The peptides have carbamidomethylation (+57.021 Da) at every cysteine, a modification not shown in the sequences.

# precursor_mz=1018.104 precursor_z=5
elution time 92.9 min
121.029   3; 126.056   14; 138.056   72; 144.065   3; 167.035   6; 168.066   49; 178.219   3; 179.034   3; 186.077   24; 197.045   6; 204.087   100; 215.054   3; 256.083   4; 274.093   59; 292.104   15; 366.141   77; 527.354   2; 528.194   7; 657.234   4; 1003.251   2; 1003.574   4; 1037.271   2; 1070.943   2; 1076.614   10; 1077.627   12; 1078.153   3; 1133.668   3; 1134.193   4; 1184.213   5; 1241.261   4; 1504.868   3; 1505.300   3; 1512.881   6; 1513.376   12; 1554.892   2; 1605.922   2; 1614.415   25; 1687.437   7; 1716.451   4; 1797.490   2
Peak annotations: -
Suggested sequence: unassigned
Neutral mass: 5085.484 Da

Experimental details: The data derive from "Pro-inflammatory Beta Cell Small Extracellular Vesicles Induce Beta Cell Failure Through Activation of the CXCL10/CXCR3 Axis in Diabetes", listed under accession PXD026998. Taxon: Mus musculus. Conditions of this sample: strain: MIN6; material: small extracellular vesicles from beta cells; treatment: pro-inflammatory cytokines. Proteins were cut into peptides with trypsin. Setup: Orbitrap Fusion Lumos, HCD.